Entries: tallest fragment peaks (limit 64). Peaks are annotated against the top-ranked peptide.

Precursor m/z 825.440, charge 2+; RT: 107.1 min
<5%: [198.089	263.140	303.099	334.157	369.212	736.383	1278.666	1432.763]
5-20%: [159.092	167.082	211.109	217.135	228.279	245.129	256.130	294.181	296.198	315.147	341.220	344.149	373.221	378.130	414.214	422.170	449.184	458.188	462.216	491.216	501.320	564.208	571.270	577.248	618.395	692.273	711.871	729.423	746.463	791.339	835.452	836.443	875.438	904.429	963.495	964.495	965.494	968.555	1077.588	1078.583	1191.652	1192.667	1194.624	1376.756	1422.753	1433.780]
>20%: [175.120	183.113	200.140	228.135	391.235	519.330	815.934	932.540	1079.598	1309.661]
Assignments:
y2 294.181
y3 391.235
y4 519.330
y5 618.395
y6 746.463
y7 932.540
y8 1079.598
y9 1194.624
y10 1309.661
y11 1422.753
y11²⁺ 711.871
b2 228.135
b3 341.220
b5 571.270
b7 904.429
y4-H2O 501.320
y6-NH3 729.423
b2-NH3 211.109
a2 200.140
internal PF-CO 217.135
internal PF 245.129
internal WQ 315.147
internal FW 334.157
internal IDD 344.149
internal DDF 378.130
internal WQV 414.214
internal DFW 449.184
internal NIDD 458.188
internal FWQ 462.216
internal IDDF 491.216
internal DDFW 564.208
immonium W 159.092
Suggested sequence: LNIDDFWQVKPFK
Conf.: 99%
PTMs: none
Molecular formula: C80H116N18O20
Theoretical neutral mass: 1648.8613 Da
Explained intensity: 66%
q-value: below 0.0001
Precursor neutral mass: 1648.865 Da

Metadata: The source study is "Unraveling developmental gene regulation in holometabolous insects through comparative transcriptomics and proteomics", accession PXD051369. Sample organism: Bombyx mori. The sample: material: whole animal; time: pupa, day 3 post-pupation; stage: pupa. Digestion of the proteins employed trypsin. Spectra from Orbitrap Exploris 480, fragmentation method HCD.